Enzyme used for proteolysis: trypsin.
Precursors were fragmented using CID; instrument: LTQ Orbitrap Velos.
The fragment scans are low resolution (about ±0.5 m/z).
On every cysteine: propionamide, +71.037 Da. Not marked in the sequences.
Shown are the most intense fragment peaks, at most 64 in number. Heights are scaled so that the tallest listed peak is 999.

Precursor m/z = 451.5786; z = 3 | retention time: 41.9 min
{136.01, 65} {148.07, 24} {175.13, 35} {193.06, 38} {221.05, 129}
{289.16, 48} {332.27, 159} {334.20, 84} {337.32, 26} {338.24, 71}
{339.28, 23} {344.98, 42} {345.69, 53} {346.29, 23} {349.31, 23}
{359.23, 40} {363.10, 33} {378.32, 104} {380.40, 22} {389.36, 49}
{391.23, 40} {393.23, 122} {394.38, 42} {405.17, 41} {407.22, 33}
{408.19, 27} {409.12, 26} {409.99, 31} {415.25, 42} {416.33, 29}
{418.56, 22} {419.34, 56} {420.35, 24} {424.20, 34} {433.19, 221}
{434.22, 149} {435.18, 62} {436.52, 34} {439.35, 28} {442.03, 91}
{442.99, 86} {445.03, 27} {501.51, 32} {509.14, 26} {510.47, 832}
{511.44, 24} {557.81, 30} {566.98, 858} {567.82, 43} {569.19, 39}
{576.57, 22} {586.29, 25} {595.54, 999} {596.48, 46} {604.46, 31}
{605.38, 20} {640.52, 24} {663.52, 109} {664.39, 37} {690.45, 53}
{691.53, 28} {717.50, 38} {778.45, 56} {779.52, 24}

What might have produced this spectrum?
YGLIKDPDLYR
Assignment confidence: high
Other candidates: none close

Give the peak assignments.
y10++ at 595.54, y9++ at 566.98, y8++ at 510.47, y5++ at 332.27, b2 at 221.05, y5 at 663.52, y9+++ at 378.32, b3 at 334.20, y2 at 338.24, y6 at 778.45, b6 at 690.45, y5 13C at 664.39, y1 at 175.13, b6 13C at 691.53, y6 13C at 779.52

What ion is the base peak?
What appears at m/z 595.54 is y10++, namely the last 10 residues (GLIKDPDLYR), charge 2+.

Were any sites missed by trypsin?
No cut occurred after K5, so the count is 1.

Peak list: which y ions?
y1, y2, y5, y6, y8, y9 and y10.

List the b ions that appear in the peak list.
b2, b3 and b6.